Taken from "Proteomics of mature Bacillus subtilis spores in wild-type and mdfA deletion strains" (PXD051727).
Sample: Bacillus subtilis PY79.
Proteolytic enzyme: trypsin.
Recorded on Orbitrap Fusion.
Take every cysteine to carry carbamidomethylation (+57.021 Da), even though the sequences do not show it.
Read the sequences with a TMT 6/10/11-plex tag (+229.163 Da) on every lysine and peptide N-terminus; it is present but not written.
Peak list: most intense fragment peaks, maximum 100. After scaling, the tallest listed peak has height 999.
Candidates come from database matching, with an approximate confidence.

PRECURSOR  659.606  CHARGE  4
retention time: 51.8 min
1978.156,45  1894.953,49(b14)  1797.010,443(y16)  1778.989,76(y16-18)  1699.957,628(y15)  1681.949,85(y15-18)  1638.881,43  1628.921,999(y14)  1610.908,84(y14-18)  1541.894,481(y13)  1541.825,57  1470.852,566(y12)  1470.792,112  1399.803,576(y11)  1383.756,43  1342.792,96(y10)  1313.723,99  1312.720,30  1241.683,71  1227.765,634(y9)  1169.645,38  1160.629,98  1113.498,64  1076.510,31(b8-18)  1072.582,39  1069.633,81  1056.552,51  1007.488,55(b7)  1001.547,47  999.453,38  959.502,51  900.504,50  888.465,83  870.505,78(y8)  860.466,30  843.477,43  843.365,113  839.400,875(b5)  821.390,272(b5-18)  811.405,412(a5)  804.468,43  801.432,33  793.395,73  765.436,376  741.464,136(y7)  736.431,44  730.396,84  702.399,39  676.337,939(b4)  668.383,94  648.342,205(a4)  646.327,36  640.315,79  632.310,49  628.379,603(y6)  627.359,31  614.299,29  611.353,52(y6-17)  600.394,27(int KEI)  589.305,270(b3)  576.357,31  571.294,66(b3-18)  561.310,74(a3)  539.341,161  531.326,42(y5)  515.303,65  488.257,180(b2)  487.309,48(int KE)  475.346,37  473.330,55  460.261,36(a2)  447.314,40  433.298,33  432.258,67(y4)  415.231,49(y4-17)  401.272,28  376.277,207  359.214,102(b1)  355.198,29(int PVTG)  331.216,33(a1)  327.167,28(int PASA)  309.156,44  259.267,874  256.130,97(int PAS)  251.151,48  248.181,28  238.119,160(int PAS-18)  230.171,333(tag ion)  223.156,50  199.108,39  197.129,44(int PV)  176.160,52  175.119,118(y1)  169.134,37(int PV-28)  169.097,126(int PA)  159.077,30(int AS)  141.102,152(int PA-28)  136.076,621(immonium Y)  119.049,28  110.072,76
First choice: EETSYPASAAGDKEIPVTGVR
Estimated probability: 99%
Molecular formula: C109[13C]8H189N27[15N]2O39
Calculated monoisotopic mass: 2634.3907 Da
Explained intensity: 72%
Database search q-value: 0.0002
From protein: Lipoamide acyltransferase component of branched-chain alpha-keto acid dehydrogenase complex (bfmBB, P37942)
Residues: 183-203
Neutral mass: 2634.395 Da